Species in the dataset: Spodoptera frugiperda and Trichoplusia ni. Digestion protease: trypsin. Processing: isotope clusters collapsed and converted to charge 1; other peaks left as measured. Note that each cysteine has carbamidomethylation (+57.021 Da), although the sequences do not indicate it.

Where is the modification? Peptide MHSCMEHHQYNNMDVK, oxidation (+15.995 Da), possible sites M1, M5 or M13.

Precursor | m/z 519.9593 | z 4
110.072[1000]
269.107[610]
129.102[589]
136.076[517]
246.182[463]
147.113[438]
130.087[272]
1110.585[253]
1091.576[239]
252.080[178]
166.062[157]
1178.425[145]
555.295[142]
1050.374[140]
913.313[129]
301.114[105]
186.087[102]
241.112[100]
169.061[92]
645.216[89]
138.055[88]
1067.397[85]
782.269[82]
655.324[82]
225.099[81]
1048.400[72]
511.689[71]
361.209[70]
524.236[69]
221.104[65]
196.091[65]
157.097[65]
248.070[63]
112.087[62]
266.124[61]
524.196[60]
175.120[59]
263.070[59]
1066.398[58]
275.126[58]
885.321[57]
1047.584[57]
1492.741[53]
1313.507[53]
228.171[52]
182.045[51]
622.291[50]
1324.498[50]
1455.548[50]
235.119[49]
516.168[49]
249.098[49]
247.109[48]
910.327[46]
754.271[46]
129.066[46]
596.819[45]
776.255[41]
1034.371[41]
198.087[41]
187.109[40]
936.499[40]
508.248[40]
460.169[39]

Judged by b7 at 913.313, b8 at 1050.374 and b9 at 1178.425, the fit is to M13 and not to M5. Placement on M13 fits b2 at 269.107, b8 at 1050.374 and b9 at 1178.425; placement on M1 does not. Assigned site M13: MHSCMEHHQYNNM(ox)DVK.

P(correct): 99%
Fragment assignments: {"110.07": "immonium H", "129.10": "y1-H2O", "130.09": "y1-NH3", "136.08": "immonium Y", "147.11": "y1", "225.10": "int HS", "228.17": "y2-H2O", "241.11": "a2", "246.18": "y2", "248.07": "int SC", "263.07": "int M(ox)D", "266.12": "int HQ", "269.11": "b2", "275.13": "int HH", "361.21": "y3", "508.25": "y4", "516.17": "b4", "622.29": "y5", "776.26": "b6", "885.32": "a7", "913.31": "b7", "1050.37": "b8", "1178.43": "b9", "1455.55": "b11"}